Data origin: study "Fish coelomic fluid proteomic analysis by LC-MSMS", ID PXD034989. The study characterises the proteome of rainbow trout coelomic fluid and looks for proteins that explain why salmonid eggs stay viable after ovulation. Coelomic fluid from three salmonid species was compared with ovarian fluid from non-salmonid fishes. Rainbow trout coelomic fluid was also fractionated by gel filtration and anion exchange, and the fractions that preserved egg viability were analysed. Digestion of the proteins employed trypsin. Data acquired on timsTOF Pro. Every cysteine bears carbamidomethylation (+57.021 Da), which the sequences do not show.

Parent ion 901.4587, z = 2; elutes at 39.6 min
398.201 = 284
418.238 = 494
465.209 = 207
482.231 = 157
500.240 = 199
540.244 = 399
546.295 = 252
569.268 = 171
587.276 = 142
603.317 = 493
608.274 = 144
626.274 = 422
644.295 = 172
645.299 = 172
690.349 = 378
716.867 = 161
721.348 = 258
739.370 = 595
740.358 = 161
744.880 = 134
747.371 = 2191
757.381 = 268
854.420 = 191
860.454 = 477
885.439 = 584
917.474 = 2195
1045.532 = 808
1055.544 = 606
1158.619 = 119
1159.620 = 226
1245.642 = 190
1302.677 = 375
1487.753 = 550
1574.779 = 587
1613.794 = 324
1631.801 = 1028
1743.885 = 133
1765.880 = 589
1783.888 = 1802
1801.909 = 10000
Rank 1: GLGSGQGSIQGLGSGQGSVR
Estimated confidence: almost certain, 99%
Precursor error: -2.8 ppm | Bonds covered: 14 of 19 | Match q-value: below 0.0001 | Protein match: Hyphally regulated cell wall protein 1-like isoform X14 (LOC113070964, A0A6P6MVW5) | Position in protein: 189-208
Identified fragments: precursor 1801.909, y(10) 917.474, y(8) 747.371, y(18) 1631.801, y(11) 1045.532, b(12) 1055.544, b(9)-H2O 739.370, y(17) 1574.779, b(10) 885.439, y(16) 1487.753, y(4) 418.238, y(6) 603.317, y(9) 860.454, b(7)-NH3 540.244, y(7) 690.349, y(14) 1302.677, y(18)-H2O 1613.794, b(9) 757.381, y(5) 546.295, b(6) 500.240, y(13) 1245.642, b(8) 644.295, b(9)-NH3 740.358, b(6)-H2O 482.231, y(12) 1158.619